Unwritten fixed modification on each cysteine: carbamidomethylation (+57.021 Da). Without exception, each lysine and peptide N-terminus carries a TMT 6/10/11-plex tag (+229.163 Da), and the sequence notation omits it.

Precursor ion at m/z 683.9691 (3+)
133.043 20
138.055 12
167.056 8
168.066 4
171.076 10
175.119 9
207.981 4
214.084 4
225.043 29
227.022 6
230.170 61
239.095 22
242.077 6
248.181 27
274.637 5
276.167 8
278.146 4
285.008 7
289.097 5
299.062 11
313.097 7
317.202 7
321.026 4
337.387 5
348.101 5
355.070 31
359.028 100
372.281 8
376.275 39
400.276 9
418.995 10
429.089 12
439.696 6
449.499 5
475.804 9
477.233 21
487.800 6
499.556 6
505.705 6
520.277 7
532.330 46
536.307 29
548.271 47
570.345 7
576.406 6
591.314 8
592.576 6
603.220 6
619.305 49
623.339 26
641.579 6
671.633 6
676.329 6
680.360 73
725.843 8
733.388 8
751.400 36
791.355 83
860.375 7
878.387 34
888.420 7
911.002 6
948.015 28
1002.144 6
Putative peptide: SCAAGDSCTCAGSCK
Assignment confidence: confident
Modified residues: only the fixed ones; Chemical formula: C72[13C]8H134N22[15N]2O30S4; Explained intensity: 51%; Backbone bonds with an ion: 12 of 14; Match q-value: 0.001; From protein: Metallothionein-2 (MT2A, P02795); Position in protein: 6-20; Taxon: Homo sapiens
Peaks accounted for: y1 376.28, y2 536.31, y3 623.34, y4 680.36, y5 751.40, b1 317.20, b2 477.23, b3 548.27, b4 619.31, b5 676.33, b6 791.36, b7 878.39, y5-H2O 733.39, b7-H2O 860.38, a3 520.28, a4 591.31, int CAG 289.10, immonium C(cam) 133.04, whole tag 230.17

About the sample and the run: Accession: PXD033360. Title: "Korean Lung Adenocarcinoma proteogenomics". Sample organism: Homo sapiens. Experimental condition: material: lung tissue; clinical group: never-smoker lung adenocarcinoma without EGFR or ALK alteration; extract: tryptic peptides, high-pH reversed-phase fraction, global proteome; fraction: 4. Digestion enzyme: trypsin. Instrument: Q Exactive (fragmentation by HCD).